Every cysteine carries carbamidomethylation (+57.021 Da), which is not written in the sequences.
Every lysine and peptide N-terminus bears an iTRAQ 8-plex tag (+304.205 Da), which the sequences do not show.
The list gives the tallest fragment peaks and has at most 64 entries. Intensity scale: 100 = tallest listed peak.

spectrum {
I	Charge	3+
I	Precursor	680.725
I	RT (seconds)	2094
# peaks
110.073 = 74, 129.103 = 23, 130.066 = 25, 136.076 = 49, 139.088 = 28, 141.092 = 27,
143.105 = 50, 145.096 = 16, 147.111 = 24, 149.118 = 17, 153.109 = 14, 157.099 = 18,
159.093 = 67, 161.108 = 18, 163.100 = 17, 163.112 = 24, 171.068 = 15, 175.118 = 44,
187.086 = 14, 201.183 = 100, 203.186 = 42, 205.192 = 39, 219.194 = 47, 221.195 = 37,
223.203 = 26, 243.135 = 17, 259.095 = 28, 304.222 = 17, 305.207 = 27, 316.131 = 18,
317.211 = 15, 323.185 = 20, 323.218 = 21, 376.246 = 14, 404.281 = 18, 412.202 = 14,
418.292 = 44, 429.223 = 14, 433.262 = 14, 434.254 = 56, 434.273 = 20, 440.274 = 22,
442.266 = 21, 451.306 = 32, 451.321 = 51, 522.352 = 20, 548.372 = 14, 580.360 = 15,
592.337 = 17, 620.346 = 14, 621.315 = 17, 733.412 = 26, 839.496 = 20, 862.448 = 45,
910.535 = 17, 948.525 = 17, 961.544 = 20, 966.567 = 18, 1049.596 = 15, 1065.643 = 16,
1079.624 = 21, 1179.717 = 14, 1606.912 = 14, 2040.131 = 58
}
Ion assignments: {"159.093": "immonium W", "175.118": "y1", "434.254": "b1", "592.337": "a2", "620.346": "b2", "733.412": "b3", "862.448": "b4", "948.525": "y5-H2O", "961.544": "b5", "966.567": "y5", "1079.624": "y6", "1606.912": "y10"}
What it could be:
1. EWLEVLEETKR, probability 0.99
Formula: C78[13C]14H150N22[15N]2O27
Calculated mass: 2039.1513 Da
Matched intensity: 21%
Cleavages seen: 7 of 10
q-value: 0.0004
Protein: Exocyst complex component 8 (EXOC8, A0ABI7XLJ6)
Protein positions: 273-283
Taxon: Felis catus
Stretches of unproven order: E7-K10

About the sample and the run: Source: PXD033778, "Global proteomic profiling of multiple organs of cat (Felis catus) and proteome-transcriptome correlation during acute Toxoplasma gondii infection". Organism(s): Felis catus. Conditions of this sample: time: 7 days post-infection. Enzyme used for proteolysis: trypsin. Data acquired on TripleTOF 5600.